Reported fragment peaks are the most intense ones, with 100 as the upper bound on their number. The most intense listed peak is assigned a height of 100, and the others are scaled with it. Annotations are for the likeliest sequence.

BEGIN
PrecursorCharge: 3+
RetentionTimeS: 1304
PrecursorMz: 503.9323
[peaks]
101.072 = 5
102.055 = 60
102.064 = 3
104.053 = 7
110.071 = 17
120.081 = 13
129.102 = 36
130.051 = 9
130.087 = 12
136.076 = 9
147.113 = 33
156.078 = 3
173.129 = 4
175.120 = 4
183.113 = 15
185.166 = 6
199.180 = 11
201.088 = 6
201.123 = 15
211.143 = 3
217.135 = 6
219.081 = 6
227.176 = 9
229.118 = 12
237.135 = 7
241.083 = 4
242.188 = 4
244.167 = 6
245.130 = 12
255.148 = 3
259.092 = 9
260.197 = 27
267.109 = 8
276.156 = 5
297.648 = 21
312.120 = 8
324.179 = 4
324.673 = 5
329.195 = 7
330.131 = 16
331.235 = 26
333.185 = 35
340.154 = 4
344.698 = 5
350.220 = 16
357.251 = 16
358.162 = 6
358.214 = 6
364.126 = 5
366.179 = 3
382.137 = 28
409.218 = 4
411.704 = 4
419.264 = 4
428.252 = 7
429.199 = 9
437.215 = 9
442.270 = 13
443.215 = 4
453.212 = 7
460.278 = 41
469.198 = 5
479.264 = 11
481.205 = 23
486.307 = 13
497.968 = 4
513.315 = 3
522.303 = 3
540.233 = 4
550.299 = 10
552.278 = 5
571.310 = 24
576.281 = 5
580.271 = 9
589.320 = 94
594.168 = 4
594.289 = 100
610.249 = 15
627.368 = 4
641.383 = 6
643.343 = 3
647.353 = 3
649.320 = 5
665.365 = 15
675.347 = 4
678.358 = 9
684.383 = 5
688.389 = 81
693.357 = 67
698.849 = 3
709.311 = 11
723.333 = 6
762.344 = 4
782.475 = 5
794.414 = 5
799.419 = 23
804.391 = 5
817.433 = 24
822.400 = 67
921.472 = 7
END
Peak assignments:
102.055	immonium E
110.071	immonium H
129.102	y(1)-H2O
130.087	y(1)-NH3
147.113	y(1)
185.166	a(2)
201.088	int EA
201.123	int VE-CO
229.118	int VE
237.135	int VH
241.083	int EE-H2O
242.188	y(2)-H2O
259.092	int EE
260.197	y(2)
267.109	int HE
297.648	b(5)++
312.120	int EEA-H2O
330.131	int EEA
331.235	y(3)
340.154	int EVE-H2O
344.698	y(6)++
350.220	b(3)
358.162	int EVE
364.126	int HED-H2O
366.179	int VHE
382.137	int HED
409.218	y(7)++
411.704	b(7)++
429.199	int VEEA
442.270	y(4)-H2O
443.215	int DVEV
460.278	y(4)
479.264	b(4)
481.205	int VHED
571.310	y(5)-H2O
576.281	b(5)-H2O
589.320	y(5)
594.289	b(5)
649.320	y(11)++
665.365	a(6)
675.347	b(6)-H2O
688.389	y(6)
693.357	b(6)
698.849	y(12)++
799.419	y(7)-H2O
804.391	b(7)-H2O
817.433	y(7)
822.400	b(7)
921.472	b(8)
Likeliest peptide: IVHEDVEVEEALK [near certain]
Explained intensity: 74%
Bond coverage: 12 of 12
Protein: 2-amino-3,7-dideoxy-D-threo-hept-6-ulosonate synthase (aroA', Q6LZE3)
Species: Methanococcus maripaludis

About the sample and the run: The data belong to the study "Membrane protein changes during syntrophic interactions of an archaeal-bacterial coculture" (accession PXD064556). Species in the dataset: Nitratidesulfovibrio vulgaris str. Hildenborough and Methanococcus maripaludis S2. Sample conditions: treatment: monoculture; material: whole cells; medium: CCMA medium, anaerobic, 37 °C; time: stationary phase. The peptides come from proteins digested with trypsin. Spectra from Orbitrap Exploris 480, fragmentation method HCD.